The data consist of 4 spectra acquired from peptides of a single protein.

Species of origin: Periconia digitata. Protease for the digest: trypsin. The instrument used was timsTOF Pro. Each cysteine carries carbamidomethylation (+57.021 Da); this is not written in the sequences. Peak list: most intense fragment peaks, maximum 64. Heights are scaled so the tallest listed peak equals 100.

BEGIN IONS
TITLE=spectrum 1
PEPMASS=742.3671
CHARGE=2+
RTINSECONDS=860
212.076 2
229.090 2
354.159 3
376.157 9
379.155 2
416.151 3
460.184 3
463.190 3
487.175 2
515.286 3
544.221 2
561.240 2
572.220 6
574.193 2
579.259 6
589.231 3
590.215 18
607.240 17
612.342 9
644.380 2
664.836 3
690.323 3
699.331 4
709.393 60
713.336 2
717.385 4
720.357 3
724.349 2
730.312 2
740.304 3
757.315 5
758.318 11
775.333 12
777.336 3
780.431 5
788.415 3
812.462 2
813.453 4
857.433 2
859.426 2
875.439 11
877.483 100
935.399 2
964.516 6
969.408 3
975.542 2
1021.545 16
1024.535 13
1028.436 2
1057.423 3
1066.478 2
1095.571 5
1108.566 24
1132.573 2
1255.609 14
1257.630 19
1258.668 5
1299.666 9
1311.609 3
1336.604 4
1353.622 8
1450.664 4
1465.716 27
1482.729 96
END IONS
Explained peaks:
| m/z | ion |
|---|---|
| 229.090 | b2 |
| 376.157 | b3 |
| 463.190 | b4 |
| 515.286 | y5 |
| 589.231 | b6-H2O |
| 590.215 | b6-NH3 |
| 607.240 | b6 |
| 612.342 | y6 |
| 709.393 | y7 |
| 757.315 | b8-H2O |
| 775.333 | b8 |
| 780.431 | y8 |
| 877.483 | y9 |
| 964.516 | y10 |
| 1021.545 | y11 |
| 1066.478 | b11 |
| 1108.566 | y12 |
Peptide: NNFSGSPAPPPAATR, 99%

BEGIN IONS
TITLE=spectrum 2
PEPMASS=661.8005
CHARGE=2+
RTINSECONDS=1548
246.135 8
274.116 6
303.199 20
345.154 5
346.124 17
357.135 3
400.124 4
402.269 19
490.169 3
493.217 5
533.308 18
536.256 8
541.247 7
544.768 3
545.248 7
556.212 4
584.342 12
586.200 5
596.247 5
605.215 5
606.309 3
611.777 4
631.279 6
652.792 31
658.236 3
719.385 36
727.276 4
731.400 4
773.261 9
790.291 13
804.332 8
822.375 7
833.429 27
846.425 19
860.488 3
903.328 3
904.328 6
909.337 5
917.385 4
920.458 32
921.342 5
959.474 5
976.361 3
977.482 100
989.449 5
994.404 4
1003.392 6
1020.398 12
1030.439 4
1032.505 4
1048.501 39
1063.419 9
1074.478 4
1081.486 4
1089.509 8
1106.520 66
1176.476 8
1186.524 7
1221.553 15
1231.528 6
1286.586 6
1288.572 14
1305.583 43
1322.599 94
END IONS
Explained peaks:
| m/z | ion |
|---|---|
| 303.199 | y3 |
| 346.124 | b3 |
| 402.269 | y4 |
| 490.169 | b5 |
| 533.308 | y5 |
| 544.768 | y10-H2O++ |
| 545.248 | y10-NH3++ |
| 586.200 | b6-H2O |
| 652.792 | precursor-H2O++ |
| 719.385 | y6 |
| 773.261 | b7-NH3 |
| 790.291 | b7 |
| 833.429 | y7 |
| 903.328 | b8-H2O |
| 920.458 | y8 |
| 921.342 | b8 |
| 959.474 | y9-H2O |
| 977.482 | y9 |
| 1003.392 | b9-NH3 |
| 1020.398 | b9 |
| 1089.509 | y10-NH3 |
| 1106.520 | y10 |
| 1176.476 | b11 |
| 1221.553 | y11 |
| 1322.599 | precursor |
Peptide: TDEGSNWMVGVK, 99%
Probable co-eluting peptide: CIAMDGTEGLVR (2+), giving b3 345.154, y7 731.400, y8 846.425, y10 1048.501

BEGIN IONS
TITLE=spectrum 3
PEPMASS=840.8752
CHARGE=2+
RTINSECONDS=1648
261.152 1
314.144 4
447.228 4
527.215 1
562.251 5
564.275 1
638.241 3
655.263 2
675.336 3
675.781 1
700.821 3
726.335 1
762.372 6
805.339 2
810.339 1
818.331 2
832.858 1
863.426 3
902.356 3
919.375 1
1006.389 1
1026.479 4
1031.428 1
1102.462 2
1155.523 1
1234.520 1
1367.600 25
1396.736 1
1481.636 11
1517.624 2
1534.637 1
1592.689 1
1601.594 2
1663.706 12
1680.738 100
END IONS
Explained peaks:
| m/z | ion |
|---|---|
| 261.152 | y2 |
| 314.144 | b4 |
| 447.228 | y3 |
| 562.251 | y4 |
| 638.241 | b7-NH3 |
| 655.263 | b7 |
| 675.336 | y5 |
| 675.781 | y11-NH3++ |
| 762.372 | y6 |
| 805.339 | y14++ |
| 818.331 | b8 |
| 863.426 | y7 |
| 902.356 | b9-NH3 |
| 919.375 | b9 |
| 1006.389 | b10 |
| 1026.479 | y8 |
| 1102.462 | b11-NH3 |
| 1155.523 | y9 |
| 1234.520 | b12 |
| 1367.600 | y11 |
| 1481.636 | y12 |
| 1517.624 | b14-NH3 |
| 1534.637 | b14 |
| 1592.689 | y14-NH3 |
| 1680.738 | precursor |
Peptide: AGANPDEYTSLDWNK, 99%

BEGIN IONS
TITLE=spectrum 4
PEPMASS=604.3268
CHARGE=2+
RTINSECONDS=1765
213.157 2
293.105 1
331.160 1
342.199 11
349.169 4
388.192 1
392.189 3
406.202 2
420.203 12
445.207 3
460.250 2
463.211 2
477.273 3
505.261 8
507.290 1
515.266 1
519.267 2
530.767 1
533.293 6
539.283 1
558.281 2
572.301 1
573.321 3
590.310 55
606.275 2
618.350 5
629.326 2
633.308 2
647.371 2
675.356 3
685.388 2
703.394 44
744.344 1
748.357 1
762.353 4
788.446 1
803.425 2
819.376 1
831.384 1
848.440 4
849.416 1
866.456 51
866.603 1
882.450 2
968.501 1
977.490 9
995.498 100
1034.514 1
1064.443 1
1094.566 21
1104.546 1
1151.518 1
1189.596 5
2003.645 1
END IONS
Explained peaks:
| m/z | ion |
|---|---|
| 213.157 | b2 |
| 331.160 | y3-H2O |
| 342.199 | b3 |
| 349.169 | y3 |
| 420.203 | y4 |
| 505.261 | b4 |
| 533.293 | y5 |
| 572.301 | y6-H2O |
| 590.310 | y6 |
| 618.350 | b5 |
| 685.388 | y7-H2O |
| 703.394 | y7 |
| 788.446 | b7 |
| 848.440 | y8-H2O |
| 866.456 | y8 |
| 977.490 | y9-H2O |
| 995.498 | y9 |
| 1094.566 | y10 |
Peptide: LVEYLGLADSK, 99%

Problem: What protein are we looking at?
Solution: Protein transport protein SEC31 (PDIGIT_LOCUS12318, A0A9W4XVD1).

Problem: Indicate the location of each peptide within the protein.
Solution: AGANPDEYTSLDWNK (163-177), LVEYLGLADSK (463-473), NNFSGSPAPPPAATR (879-893), TDEGSNWMVGVK (1210-1221).

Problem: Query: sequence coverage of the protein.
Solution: 4% coverage, from 53 of 1232 residues.